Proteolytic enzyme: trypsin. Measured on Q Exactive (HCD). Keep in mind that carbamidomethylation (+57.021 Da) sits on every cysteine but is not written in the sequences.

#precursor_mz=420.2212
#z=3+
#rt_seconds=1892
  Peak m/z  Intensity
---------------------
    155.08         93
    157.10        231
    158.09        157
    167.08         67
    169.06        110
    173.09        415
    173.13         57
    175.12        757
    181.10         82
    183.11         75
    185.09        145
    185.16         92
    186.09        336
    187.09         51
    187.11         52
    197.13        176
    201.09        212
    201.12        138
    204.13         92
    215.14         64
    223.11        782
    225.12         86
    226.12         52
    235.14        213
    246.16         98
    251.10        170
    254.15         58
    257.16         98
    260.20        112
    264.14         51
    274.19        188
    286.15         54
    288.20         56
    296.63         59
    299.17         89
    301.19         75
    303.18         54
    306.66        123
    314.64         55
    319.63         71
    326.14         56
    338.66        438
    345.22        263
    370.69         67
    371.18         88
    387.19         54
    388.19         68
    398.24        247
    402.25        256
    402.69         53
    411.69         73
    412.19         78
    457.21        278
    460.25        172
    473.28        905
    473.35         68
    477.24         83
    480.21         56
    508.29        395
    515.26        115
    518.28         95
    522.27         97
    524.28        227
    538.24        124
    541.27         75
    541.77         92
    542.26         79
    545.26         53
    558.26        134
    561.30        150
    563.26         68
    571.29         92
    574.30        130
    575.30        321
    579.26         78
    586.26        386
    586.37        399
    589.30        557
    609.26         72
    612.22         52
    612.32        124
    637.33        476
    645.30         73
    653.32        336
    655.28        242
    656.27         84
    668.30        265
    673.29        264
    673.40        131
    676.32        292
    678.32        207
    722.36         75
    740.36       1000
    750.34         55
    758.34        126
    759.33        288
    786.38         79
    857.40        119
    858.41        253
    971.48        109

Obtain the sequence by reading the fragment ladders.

The precursor sits at m/z 420.2212 with charge 3+, so the neutral mass is 1257.642 Da.

y series from the C-terminal end, starting value H2O + H+ (19.018):
y1 175.12: +156.10 = R
y2 274.19: +99.07 = V
y3 402.25: +128.06 = Q
y4 473.28: +71.03 = A
y5 586.37: +113.09 = L/I
y6 673.40: +87.03 = S
Going from the last y ion to the whole peptide (MH+): 585.25 = an open gap

b series | from N-terminus | start H+ (1.007):
b2 286.15: +285.14 = perhaps E + R, or V + W (order unknown)
b4 457.21: +171.06 = perhaps G + N (order unknown)
b5 586.26: +129.05 = E
b6 673.29: +87.03 = S
b7 786.38: +113.09 = L/I
b8 857.40: +71.02 = A
Gap from the last b ion to MH+ - H2O: 383.24 = an open gap

Result: {285.14}{171.06}ESLAQVR, incomplete where a mass is shown. Read L as L or I.

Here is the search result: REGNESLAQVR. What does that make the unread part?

Gap 285.14 -> RE (285.144)
Gap 171.06 -> GN (171.064)
The peptide's calculated mass is 1257.643 Da.

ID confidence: very high
Assigned peaks: y_1 (175.12); y_2 (274.19); y_3 (402.25); y_4 (473.28); y_5 (586.37); y_6 (673.40); b_2 (286.15); b_4 (457.21); b_5 (586.26); b_6 (673.29); b_7 (786.38); b_8 (857.40); y_1-NH3 (158.09); y_2-NH3 (257.16); b_6-H2O (655.28); b_6-NH3 (656.27); a_5 (558.26); a_6 (645.30); internal-AQV (299.17)